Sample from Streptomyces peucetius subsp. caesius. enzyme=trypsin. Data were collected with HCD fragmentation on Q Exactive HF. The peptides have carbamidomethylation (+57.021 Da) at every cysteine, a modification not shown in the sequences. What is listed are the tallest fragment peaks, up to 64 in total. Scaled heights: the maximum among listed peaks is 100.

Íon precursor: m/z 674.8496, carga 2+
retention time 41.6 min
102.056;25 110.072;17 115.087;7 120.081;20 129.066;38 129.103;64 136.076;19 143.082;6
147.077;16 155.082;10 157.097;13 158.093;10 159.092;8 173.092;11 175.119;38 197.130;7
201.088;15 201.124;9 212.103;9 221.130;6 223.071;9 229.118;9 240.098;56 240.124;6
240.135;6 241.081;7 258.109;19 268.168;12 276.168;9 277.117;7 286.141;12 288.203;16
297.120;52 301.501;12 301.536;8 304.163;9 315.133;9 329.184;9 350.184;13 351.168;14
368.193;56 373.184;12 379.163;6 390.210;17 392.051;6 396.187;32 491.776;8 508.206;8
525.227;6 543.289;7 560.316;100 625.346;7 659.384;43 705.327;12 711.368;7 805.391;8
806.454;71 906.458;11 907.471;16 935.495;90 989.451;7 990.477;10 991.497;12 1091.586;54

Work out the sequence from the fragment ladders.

Precursor m/z 674.8496, charge 2+, neutral mass 1347.685 Da.

The y ladder begins at 19.018 (water plus a proton) and is read from the C-terminus:
y1 175.119: +156.101 = R
y2 276.168: +101.049 = T
y3 390.210: +114.042 = N
y5 560.316: +170.106 = possibly A + V, or G + L/I (order not shown)
y6 659.384: +99.068 = V
y7 806.454: +147.070 = F
y8 935.495: +129.041 = E
y(n) 1091.586: +156.091 = possibly R, or G + V (order not shown)
From the final y ion to the full peptide (MH+): 257.11 = possibly A + W, or E + Q (order not shown)

Starting from a proton (1.007), the b series reads from the N-terminus:
b2 258.109: +257.102 = possibly A + W, or C(+57.02) + P, or E + Q (order not shown)
b3 315.133: +57.024 = G

Joining the ladders at b 315.133 and y 935.495: 99.07 = V

Result: <gap 257.102>GVEFV<gap 170.106>NTR, incomplete where a mass is shown.

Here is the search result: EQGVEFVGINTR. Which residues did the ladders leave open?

257.102 = EQ (calculated 257.101)
170.106 = GI (calculated 170.106)
Whole peptide: calculated 1347.678 Da, measured 1347.685.

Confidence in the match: 99%
Labelled peaks:
560.316,y5
935.495,y8
806.454,y7
129.103,internal-GV-CO
240.098,b2-H2O
1091.586,y10
297.120,b3-H2O
659.384,y6
175.119,y1
396.187,b4-H2O
102.056,a1
120.081,Imm-F
258.109,b2
390.210,y3
157.097,internal-GV
373.184,y3-NH3
286.141,internal-GVE
158.093,y1-NH3
315.133,b3
229.118,internal-VE
329.184,internal-INT
276.168,y2
201.124,internal-VE-CO
241.081,b2-NH3
277.117,internal-EF
543.289,y5-NH3
525.227,b5-H2O